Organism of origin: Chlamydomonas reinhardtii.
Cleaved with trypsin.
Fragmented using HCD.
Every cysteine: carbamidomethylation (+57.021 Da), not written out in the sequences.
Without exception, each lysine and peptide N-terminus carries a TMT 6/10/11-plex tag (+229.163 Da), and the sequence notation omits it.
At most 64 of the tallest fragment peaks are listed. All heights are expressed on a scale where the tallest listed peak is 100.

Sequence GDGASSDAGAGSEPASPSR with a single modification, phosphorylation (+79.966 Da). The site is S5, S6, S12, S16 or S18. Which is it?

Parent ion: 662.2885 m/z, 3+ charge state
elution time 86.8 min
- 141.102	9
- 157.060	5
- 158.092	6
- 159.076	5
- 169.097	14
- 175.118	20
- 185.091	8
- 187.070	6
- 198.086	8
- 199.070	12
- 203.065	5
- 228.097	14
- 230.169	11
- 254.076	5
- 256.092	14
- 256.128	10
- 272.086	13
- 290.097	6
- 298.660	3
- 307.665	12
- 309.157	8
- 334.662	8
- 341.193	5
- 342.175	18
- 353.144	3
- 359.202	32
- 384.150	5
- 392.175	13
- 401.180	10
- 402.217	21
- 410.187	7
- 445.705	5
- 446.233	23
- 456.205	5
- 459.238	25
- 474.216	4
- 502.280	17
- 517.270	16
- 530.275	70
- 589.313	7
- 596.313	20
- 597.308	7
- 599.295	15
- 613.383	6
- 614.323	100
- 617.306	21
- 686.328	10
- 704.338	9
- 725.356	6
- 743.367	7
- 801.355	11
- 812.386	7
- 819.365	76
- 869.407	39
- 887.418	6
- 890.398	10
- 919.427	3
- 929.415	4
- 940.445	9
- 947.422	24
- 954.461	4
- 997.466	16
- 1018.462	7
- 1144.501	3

It is on S12, making the peptide GDGASSDAGAGS[Phospho]EPASPSR. Modification at S12 explains y4+ at 446.233, y5+ at 517.270 and y6+ at 614.323; modification at S16 does not. For b7+ at 819.365, b8+ at 890.398 and b9+ at 947.422, S12 gives a match and placement on S6 gives none. The fragment evidence, y3+ at 359.202, y4+ at 446.233 and y6+ at 614.323, agrees with S12 but not with S18.

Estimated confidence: near certain
What each peak is: {"y1+": 175.118, "y3+": 359.202, "y4+": 446.233, "y5+": 517.270, "y6+": 614.323, "y6++": 307.665, "y7+": 743.367, "b2+": 402.217, "b3+": 459.238, "b4+": 530.275, "b5+": 617.306, "b6+": 704.338, "b7+": 819.365, "b8+": 890.398, "b9+": 947.422, "b10+": 1018.462, "y1-NH3+": 158.092, "y3-H2O+": 341.193, "y3-NH3+": 342.175, "y6-H2O+": 596.313, "y6-H2O++": 298.660, "y7-H2O+": 725.356, "y8-H3PO4+": 812.386, "y9-H3PO4+": 869.407, "y10-H3PO4+": 940.445, "y11-H3PO4+": 997.466, "b5-H2O+": 599.295, "b6-H2O+": 686.328, "b7-H2O+": 801.355, "b9-H2O+": 929.415, "b12-H3PO4+": 1144.501, "a4+": 502.280, "a5+": 589.313, "a9+": 919.427, "internal-PA-CO": 141.102, "internal-AS": 159.076, "internal-PA": 169.097, "internal-SP": 185.091, "internal-DA": 187.070, "internal-SD": 203.065, "internal-PAS": 256.128, "internal-SSD-H2O": 272.086, "internal-SSD": 290.097, "intact tag": 230.169}